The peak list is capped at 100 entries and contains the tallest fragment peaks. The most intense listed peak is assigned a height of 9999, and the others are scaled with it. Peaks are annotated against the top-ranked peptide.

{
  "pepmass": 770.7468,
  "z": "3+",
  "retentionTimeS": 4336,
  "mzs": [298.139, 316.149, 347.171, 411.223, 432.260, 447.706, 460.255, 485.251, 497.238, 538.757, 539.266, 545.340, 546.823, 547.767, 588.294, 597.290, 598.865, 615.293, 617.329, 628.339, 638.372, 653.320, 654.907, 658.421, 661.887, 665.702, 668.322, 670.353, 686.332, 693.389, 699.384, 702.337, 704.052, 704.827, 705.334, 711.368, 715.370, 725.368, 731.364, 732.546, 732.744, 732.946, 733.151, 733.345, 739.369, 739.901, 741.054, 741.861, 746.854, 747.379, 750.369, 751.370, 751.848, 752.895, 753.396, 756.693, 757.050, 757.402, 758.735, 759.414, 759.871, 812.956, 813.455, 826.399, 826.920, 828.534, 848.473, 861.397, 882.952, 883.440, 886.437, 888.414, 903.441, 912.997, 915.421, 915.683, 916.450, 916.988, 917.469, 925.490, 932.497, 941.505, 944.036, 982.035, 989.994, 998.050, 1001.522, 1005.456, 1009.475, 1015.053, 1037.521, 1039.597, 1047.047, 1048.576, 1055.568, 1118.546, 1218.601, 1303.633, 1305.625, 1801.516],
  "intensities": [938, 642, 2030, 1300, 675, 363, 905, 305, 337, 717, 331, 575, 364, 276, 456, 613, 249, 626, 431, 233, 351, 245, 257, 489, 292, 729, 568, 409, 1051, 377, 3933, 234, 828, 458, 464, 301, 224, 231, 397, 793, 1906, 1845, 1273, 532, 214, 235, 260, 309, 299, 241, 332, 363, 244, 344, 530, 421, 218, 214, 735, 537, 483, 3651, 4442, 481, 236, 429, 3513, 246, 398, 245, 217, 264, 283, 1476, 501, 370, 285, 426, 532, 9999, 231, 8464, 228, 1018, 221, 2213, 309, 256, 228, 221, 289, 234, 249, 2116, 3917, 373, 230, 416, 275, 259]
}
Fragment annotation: {"670.353": "y6", "546.823": "y10^2+", "812.956": "y15^2+", "848.473": "y16^2+ +A", "912.997": "y17^2+ +E", "941.505": "y18^2+ +G", "998.050": "y19^2+ +L", "665.702": "y19^3+", "1048.576": "y20^2+ +T", "699.384": "y20^3+", "316.149": "b3 +N(deam)VT", "615.293": "b6 +LGE", "686.332": "b7 +A", "1218.601": "b12", "653.320": "y6-NH3", "932.497": "y18-H2O^2+", "298.139": "b3-H2O", "411.223": "b4-H2O", "597.290": "b6-H2O", "668.322": "b7-H2O", "813.455": "y15^2+ M+1"}
Assignment: N(deam)VTLGEAPSYGKPVLLHDALSK, probability 90%
PTMs: deamidation on N1
Theoretical neutral mass: 2309.2267 Da
Intensity explained: 44%
Bond coverage: 8 of 21
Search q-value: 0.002

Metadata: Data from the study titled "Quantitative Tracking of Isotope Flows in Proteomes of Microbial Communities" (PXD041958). Conditions of this sample: organism: acid mine drainage microbial community; material: biofilm; time: time point 0; setting: laboratory bioreactor, 40 °C, aerobic. Proteolysis: trypsin. Setup: LTQ Orbitrap Velos, CID.